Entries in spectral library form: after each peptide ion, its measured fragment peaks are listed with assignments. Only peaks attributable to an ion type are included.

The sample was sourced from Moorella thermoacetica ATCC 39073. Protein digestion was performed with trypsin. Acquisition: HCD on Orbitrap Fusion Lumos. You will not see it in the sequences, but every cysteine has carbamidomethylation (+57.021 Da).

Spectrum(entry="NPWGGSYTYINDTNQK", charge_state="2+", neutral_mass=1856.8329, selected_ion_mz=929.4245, data=[
    (136.0761, 94, "imm(Y)"),
    (147.1132, 55, "y1"),
    (159.0919, 796, "imm(W)"),
    (184.1080, 220, "a2"),
    (195.0769, 134, "b2-NH3"),
    (212.1035, 161, "b2"),
    (256.1448, 196, "int PW-CO"),
    (257.1607, 67, "y2-H2O"),
    (258.1442, 145, "y2-NH3"),
    (275.1722, 87, "y2"),
    (284.1391, 178, "int PW"),
    (301.1311, 51, "int WGG"),
    (341.1606, 94, "int PWG"),
    (372.1878, 76, "y3-NH3"),
    (380.1738, 105, "b3-H2O"),
    (381.1559, 431, "b3-NH3"),
    (389.2153, 231, "y3"),
    (398.1827, 573, "b3"),
    (438.1787, 135, "b4-NH3"),
    (455.2038, 74, "b4"),
    (473.2328, 73, "y4-NH3"),
    (490.2630, 426, "y4"),
    (495.1975, 121, "b5-NH3"),
    (582.2356, 72, "b6-NH3"),
    (605.2903, 264, "y5"),
    (702.3087, 148, "y6-NH3"),
    (719.3328, 716, "y6"),
    (815.3899, 92, "y7-NH3"),
    (832.4162, 484, "y7"),
    (872.4012, 153, "y15^2"),
    (920.4247, 68, "precursor-H2O^2"),
    (978.4554, 71, "y8-NH3"),
    (995.4794, 480, "y8"),
    (1008.4202, 59, "b9-H2O"),
    (1096.5265, 601, "y9"),
    (1259.5911, 302, "y10"),
    (1346.6226, 178, "y11"),
    (1386.6268, 56, "y12-NH3"),
    (1403.6409, 297, "y12"),
    (1442.6565, 124, "y13-H2O"),
    (1443.6417, 138, "y13-NH3"),
    (1460.6665, 1000, "y13"),
    (1646.7445, 206, "y14")
])
Est. probability: 0.99

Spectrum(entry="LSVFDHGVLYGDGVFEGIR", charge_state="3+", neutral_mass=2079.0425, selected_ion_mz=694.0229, data=[
    (110.0717, 131, "imm(H)"),
    (120.0811, 257, "imm(F)"),
    (136.0760, 531, "imm(Y)"),
    (173.1289, 121, "a2"),
    (175.1193, 250, "y1"),
    (201.1239, 140, "b2"),
    (249.1248, 62, "int FE-CO"),
    (277.1182, 61, "int FE"),
    (311.1731, 56, "y5^2"),
    (345.2249, 301, "y3"),
    (474.2671, 238, "y4"),
    (621.3365, 1000, "y5"),
    (699.3457, 52, "b6"),
    (720.4031, 139, "y6"),
    (756.3667, 170, "b7"),
    (759.8890, 81, "y14^2"),
    (777.4279, 466, "y7"),
    (827.4450, 148, "a8"),
    (837.4184, 87, "b8-H2O"),
    (855.4360, 490, "b8"),
    (892.4500, 201, "y8"),
    (931.4708, 113, "y9-H2O"),
    (949.4752, 679, "y9"),
    (968.5234, 377, "b9"),
    (983.9850, 169, "y18^2"),
    (1112.5344, 318, "y10"),
    (1131.5900, 81, "b10"),
    (1225.6147, 144, "y11"),
    (1303.6447, 54, "b12"),
    (1360.6572, 187, "b13"),
    (1381.7148, 109, "y13")
])
Est. probability: 0.99